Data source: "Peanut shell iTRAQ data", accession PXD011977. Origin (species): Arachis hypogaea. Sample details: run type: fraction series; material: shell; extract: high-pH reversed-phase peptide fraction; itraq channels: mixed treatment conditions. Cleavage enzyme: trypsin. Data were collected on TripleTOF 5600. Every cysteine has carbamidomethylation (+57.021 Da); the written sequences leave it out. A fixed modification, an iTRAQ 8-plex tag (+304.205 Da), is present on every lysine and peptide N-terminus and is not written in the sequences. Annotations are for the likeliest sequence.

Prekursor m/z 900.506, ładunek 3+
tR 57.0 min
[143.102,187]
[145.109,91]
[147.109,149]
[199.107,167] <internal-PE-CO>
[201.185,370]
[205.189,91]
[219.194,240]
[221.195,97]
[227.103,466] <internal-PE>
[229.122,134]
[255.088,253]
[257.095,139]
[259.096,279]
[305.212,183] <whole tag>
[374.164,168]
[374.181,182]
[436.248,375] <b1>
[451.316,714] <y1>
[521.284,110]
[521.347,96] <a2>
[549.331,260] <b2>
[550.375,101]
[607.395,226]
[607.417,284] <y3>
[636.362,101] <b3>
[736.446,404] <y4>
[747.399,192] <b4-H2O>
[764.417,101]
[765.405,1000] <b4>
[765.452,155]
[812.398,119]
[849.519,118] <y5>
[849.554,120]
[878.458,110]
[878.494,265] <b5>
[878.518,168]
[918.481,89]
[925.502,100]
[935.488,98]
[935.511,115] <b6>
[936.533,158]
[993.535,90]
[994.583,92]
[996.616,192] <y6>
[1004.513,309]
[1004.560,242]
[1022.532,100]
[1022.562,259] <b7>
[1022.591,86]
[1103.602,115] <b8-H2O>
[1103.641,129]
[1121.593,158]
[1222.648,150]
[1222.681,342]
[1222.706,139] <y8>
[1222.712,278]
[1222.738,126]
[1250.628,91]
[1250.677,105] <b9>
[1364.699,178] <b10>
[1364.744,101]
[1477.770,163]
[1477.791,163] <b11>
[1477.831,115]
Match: MLSEIGSVENIPEFIEGVK
Posterior probability: 99%
Mods: only the fixed ones
Elemental formula: C107[13C]14H199N27[15N]2O37S
Intensity explained: 47%
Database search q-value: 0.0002